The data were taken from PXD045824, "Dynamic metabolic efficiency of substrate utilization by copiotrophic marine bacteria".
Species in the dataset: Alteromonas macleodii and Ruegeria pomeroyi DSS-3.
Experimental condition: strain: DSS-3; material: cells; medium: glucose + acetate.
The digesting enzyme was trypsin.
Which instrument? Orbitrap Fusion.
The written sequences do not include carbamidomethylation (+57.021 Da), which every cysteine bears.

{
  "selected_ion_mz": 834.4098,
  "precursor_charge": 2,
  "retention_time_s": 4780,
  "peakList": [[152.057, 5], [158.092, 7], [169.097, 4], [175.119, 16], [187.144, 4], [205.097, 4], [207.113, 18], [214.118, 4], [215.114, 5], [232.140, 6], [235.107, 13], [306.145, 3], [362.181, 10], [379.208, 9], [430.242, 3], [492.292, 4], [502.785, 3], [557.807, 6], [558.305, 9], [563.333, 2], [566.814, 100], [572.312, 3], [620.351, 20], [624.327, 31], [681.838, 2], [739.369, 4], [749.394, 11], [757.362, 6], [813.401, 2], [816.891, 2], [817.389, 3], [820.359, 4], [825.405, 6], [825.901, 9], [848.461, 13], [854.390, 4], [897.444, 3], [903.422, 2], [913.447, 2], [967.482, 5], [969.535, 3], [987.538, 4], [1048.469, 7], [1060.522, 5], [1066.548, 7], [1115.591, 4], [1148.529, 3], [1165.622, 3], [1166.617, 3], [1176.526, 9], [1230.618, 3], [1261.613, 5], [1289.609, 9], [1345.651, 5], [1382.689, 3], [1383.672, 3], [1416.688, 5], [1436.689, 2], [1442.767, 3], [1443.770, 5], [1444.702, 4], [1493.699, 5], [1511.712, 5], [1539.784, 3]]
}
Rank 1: AYADDQRVEGAIFGR (prob. 0.99)
Theoretical neutral mass: 1666.8063 Da | Matched intensity: 79% | Bonds covered: 13 of 14 | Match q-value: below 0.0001 | Taxon: Ruegeria pomeroyi | Order not fixed by the main ion series: A1-Y2
Fragment ions: y1-NH3 = 158.09, y1 = 175.12, internal FG = 205.10, a2 = 207.11, y2-NH3 = 215.11, y2 = 232.14, b2 = 235.11, b3 = 306.15, y3-NH3 = 362.18, y3 = 379.21, y4 = 492.29, y9++ = 502.79, y10-H2O++ = 557.81, y10-NH3++ = 558.31, y5 = 563.33, y10++ = 566.81, y6 = 620.35, y11++ = 624.33, y12++ = 681.84, y7 = 749.39, b7 = 820.36, precursor-H2O++ = 825.41, precursor-NH3++ = 825.90, y8 = 848.46, y9-NH3 = 987.54, b9 = 1048.47, y10-NH3 = 1115.59, a11 = 1148.53, b11 = 1176.53, y11-NH3 = 1230.62, a12 = 1261.61, b12 = 1289.61, y12-NH3 = 1345.65, y13-NH3 = 1416.69, b13 = 1436.69, b14 = 1493.70